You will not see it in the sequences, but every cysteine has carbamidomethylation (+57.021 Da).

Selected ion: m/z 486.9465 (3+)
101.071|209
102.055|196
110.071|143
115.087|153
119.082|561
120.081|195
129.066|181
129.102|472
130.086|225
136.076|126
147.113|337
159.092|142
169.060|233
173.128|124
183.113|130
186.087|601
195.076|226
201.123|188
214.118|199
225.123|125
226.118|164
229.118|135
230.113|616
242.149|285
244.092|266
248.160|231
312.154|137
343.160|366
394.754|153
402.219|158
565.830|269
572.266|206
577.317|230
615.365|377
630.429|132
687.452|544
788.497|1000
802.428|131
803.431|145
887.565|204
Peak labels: 101.071 is imm(Q); 102.055 is imm(E); 129.102 is y1-H2O; 130.086 is y1-NH3; 147.113 is y1; 230.113 is b2; 312.154 is b3-NH3; 343.160 is VNE internal; 394.754 is y7^2+; 565.830 is y10^2+; 572.266 is b5; 615.365 is y11^2+; 630.429 is y5; 687.452 is y6; 788.497 is y7; 887.565 is y8
Peptide: TQVNEVTGTLRIK 99%
Modified residues: none | Theoretical neutral mass: 1457.8202 Da | Precursor mass error: -1.7 ppm | Intensity explained: 52% | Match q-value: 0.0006 | Protein: Large ribosomal subunit protein mL49 (MRPL49, Q13405) | Precursor neutral mass: 1457.818 Da | Termini: one end was not made by the enzyme

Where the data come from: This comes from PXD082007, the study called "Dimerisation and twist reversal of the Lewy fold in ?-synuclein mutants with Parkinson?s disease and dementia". The sample analysed here came from Homo sapiens. Experimental condition: material: brain; extract: sarkosyl-insoluble fraction; method: label-free LC-MS/MS, Q Exactive Plus. The proteins had been digested by trypsin. The technique used to fragment the peptides was HCD.